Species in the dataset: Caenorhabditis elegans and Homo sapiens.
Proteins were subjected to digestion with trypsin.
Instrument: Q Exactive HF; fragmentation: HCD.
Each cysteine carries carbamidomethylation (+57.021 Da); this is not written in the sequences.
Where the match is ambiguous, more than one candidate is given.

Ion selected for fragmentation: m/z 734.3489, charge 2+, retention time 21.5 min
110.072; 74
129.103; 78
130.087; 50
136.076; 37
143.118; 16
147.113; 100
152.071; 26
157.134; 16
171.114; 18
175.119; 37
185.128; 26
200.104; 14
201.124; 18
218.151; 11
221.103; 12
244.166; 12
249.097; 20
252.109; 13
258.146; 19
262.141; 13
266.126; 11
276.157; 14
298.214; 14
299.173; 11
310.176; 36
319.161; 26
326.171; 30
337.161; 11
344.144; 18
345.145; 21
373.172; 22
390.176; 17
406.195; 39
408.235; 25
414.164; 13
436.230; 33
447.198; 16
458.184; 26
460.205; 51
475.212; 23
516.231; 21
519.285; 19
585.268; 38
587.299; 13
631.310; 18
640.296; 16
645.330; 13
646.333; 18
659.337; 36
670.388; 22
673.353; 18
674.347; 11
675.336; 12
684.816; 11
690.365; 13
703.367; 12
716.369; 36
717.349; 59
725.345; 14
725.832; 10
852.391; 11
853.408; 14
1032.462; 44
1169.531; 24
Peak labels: -
Sequences that fit: unassigned
Measured neutral mass: 1466.683 Da